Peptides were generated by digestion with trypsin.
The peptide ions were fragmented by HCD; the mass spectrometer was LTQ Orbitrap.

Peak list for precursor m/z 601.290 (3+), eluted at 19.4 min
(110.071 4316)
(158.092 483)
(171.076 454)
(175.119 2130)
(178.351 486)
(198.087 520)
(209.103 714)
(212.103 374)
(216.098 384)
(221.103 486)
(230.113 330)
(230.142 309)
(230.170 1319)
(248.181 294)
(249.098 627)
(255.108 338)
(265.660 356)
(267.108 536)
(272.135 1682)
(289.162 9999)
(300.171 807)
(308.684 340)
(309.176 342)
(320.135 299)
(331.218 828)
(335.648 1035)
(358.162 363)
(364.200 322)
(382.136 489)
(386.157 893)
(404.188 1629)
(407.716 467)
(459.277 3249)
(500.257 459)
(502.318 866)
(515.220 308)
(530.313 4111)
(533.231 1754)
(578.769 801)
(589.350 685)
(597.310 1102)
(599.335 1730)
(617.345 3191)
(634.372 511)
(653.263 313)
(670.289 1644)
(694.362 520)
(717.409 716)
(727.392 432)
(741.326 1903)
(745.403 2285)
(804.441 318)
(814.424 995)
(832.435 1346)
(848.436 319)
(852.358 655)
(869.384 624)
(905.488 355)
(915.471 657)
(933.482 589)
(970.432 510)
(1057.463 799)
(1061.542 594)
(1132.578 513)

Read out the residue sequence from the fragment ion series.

The uncharged mass of the precursor at m/z 601.290 (3+) is 1800.848 Da.

y ladder, read from the C-terminal end, beginning with water plus a proton (19.018):
y1 175.119: +156.101 = R
y2 289.162: +114.043 = N
y3 404.188: +115.026 = possibly D
y4 533.231: +129.043 = E
y5 670.289: +137.058 = H
y6 741.326: +71.037 = A
y7 869.384: +128.058 = Q
y8 970.432: +101.048 = T
y9 1057.463: +87.031 = S
What remains between the final y ion and the whole peptide (MH+)? 744.39 = a gap that this step does not resolve

Stepping through the b ions from the N-terminus, beginning from a proton (1.007):
b1 331.218: +330.211 = T with the terminal +229.16
b2 459.277: +128.059 = Q
b3 530.313: +71.036 = A
b4 617.345: +87.032 = S
b5 745.403: +128.058 = Q
b6 832.435: +87.032 = S
b7 933.482: +101.047 = T
b8 1061.542: +128.060 = Q
b9 1132.578: +71.036 = A

Putting the steps together: (+229.16)-TQASQSTQAHE(115.026 Da)NR. This is not a full sequence.

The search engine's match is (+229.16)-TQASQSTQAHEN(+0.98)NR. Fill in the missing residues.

115.026 Da is N(+0.98), whose residues add up to 115.027.
Calculated mass 1800.855 Da; observed 1800.848 Da.

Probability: 0.99
Annotation: immonium H 110.071, y1-NH3 158.092, y1 175.119, internal-SQ-H2O 198.087, internal-AH 209.103, internal-TQ-H2O 212.103, internal-SQ 216.098, internal-TQ 230.113, tag ion 230.170, internal-HE-H2O 249.098, internal-HE 267.108, y2-NH3 272.135, y2 289.162, b1 331.218, y5 2+ 335.648, internal-HEN(+0.98) 382.136, y3 404.188, b2 459.277, a3 502.318, y4-H2O 515.220, b3 530.313, y4 533.231, a4 589.350, b4-H2O 599.335, b4 617.345, y5-NH3 653.263, y5 670.289, a5 717.409, b5-H2O 727.392, y6 741.326, b5 745.403, a6 804.441, b6-H2O 814.424, b6 832.435, y7-NH3 852.358, y7 869.384, a7 905.488, b7-H2O 915.471, b7 933.482, y8 970.432, y9 1057.463, b8 1061.542, b9 1132.578